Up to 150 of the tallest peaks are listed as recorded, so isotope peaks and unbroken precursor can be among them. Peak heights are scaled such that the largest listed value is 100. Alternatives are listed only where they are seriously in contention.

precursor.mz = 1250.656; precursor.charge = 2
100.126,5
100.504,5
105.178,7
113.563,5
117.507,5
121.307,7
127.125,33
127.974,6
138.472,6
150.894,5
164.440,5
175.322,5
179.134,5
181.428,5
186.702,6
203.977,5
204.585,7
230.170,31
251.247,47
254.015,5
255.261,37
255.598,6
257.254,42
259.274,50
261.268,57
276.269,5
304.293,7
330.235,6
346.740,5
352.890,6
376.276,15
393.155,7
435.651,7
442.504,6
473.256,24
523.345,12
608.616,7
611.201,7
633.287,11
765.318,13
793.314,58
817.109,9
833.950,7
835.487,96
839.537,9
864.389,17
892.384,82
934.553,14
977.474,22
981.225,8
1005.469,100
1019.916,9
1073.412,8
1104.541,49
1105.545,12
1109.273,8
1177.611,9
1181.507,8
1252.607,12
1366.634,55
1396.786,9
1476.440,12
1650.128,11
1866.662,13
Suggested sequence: (+229.16)-GADC(+57.02)C(+57.02)VLVFDVTVPNTFK(+229.16) - secure
Intensity explained: 56%; Cleavages seen: 11 of 17; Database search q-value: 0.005; Taxon: Mytilus galloprovincialis; Measured neutral mass: 2499.297 Da
Explained peaks: 376.28 [y1], 523.35 [y2], 835.49 [y5], 934.55 [y6], 473.26 [b3], 633.29 [b4], 793.31 [b5], 892.38 [b6], 1005.47 [b7], 1104.54 [b8], 1366.63 [b10], 330.24 [a2], 765.32 [a5], 864.39 [a6], 977.47 [a7], 230.17 [cleaved tag], 127.13 [reporter], 1105.55 [b8 isotope]

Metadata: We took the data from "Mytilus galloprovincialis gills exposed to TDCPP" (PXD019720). The origin of the sample is Mytilus galloprovincialis. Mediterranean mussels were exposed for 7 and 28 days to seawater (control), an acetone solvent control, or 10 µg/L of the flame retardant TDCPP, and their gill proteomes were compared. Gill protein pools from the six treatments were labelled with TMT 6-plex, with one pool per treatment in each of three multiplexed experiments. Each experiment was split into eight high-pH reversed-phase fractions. Recorded for this sample: run type: fraction series; material: gills; mixed conditions: control, solvent control (acetone) and TDCPP 10 µg/L at 7 and 28 days; extract: high pH reversed-phase peptide fraction; fraction: fraction 6. Enzymatic digestion was performed using trypsin. Instrument = LTQ Orbitrap Elite.